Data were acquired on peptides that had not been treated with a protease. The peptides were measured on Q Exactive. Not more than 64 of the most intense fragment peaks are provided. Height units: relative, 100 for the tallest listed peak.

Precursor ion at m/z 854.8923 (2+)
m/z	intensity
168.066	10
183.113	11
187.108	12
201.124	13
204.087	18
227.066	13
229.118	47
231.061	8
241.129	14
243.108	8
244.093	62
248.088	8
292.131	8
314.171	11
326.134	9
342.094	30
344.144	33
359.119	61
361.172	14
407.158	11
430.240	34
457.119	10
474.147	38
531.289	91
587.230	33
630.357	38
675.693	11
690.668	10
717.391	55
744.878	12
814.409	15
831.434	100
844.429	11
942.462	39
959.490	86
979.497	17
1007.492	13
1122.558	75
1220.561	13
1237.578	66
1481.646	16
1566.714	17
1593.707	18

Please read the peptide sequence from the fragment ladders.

A neutral mass of 1707.770 Da follows from the precursor at m/z 854.8923 with charge 2+.

The y ions, taken from the C-terminus, build up from water plus a proton (19.018):
y2 187.108: +168.090 = perhaps A + P (order unknown)
y4 430.240: +243.132 = perhaps D + K, or R + S (order unknown)
y5 531.289: +101.049 = T
y6 630.357: +99.068 = V
y7 717.391: +87.034 = S
y8 831.434: +114.043 = N
y9 959.490: +128.056 = Q
y10 1122.558: +163.068 = Y
y11 1237.578: +115.020 = D
Gap from the last y ion to MH+: 471.20 = an unresolved gap

The b ions, taken from the N-terminus, build up from a proton (1.007):
b2 229.118: +228.111 = perhaps D + L/I, or E + V, or M + P (order unknown)
b3 344.144: +115.026 = D
b5 587.230: +243.086 = perhaps D + Q, or E + N, or G + W (order unknown)
b ion 1593.707: +1006.477 = an unresolved gap
From the final b ion to the whole peptide (MH+ minus water): 97.06 = P

Across the two ladders, b 344.144 to the complement of y 1237.578: 128.06 = Q
Across the two ladders, b 1593.707 to the complement of y 187.108: 71.03 = A

Sequence with mass gaps: (228.111 Da)DQDYQNSVT(243.132 Da)AP.

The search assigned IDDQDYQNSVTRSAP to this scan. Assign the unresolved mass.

ID weighs 228.111, for the gap of 228.111.
RS weighs 243.133, for the gap of 243.132.
Total: 1707.770 Da calculated, 1707.770 Da from the precursor.

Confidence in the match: 0.99
Fragment annotation: {"y2": 187.11, "a2": 201.12, "b2": 229.12, "internal-DD": 231.06, "internal-QN": 243.11, "internal-DQ": 244.09, "internal-YQ": 292.13, "b3-H2O": 326.13, "b3": 344.14, "internal-DDQ": 359.12, "internal-QDY": 407.16, "y4": 430.24, "internal-DDQD": 474.15, "y5": 531.29, "b5": 587.23, "y6": 630.36, "y7": 717.39, "y8-NH3": 814.41, "y8": 831.43, "y9-NH3": 942.46, "y9": 959.49, "y10": 1122.56, "y11-NH3": 1220.56, "y11": 1237.58, "b14": 1593.71}